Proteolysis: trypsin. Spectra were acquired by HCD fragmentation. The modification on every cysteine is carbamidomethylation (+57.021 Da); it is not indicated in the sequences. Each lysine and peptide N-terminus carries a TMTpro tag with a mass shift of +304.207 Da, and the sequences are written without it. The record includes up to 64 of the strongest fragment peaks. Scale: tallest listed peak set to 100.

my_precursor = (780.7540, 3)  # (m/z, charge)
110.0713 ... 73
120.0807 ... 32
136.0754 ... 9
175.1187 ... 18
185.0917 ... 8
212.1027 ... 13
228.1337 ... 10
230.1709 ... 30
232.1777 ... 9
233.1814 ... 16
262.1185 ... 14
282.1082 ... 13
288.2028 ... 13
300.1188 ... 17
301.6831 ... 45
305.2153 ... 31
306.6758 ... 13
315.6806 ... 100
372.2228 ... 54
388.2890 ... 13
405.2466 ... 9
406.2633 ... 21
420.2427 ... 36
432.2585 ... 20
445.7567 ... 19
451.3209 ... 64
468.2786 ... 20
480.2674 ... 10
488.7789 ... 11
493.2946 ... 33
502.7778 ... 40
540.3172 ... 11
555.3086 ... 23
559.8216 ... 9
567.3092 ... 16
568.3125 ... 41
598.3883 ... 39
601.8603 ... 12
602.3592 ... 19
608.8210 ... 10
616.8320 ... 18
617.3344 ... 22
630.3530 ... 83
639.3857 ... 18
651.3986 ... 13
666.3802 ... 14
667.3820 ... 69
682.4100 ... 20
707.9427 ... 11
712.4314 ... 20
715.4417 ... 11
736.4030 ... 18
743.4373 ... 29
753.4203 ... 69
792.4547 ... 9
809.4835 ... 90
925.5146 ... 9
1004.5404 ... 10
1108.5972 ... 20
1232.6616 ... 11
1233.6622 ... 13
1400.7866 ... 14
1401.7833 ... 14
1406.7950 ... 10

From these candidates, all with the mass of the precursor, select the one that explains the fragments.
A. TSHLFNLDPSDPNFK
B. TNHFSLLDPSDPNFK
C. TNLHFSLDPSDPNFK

Answer: A, TSHLFNLDPSDPNFK.

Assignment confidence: 0.99
Identified fragments: 451.32 = y1, 598.39 = y2, 712.43 = y3, 809.48 = y4, 405.25 = y4++, 1108.60 = y7, 406.26 = b1, 493.29 = b2, 630.35 = b3, 315.68 = b3++, 743.44 = b4, 372.22 = b4++, 445.76 = b5++, 1004.54 = b6, 502.78 = b6++, 1232.66 = b8, 616.83 = b8++, 792.45 = y4-NH3, 306.68 = b3-H2O++, 602.36 = a3, 715.44 = a4, 185.09 = internal PS, 212.10 = internal PN, 228.13 = internal NL, 262.12 = internal FN, 282.11 = internal DPS-H2O, 300.12 = internal DPS, 110.07 = immonium H, 120.08 = immonium F, 305.22 = tag ion, 617.33 = b8++ M+1, 1233.66 = b8 M+1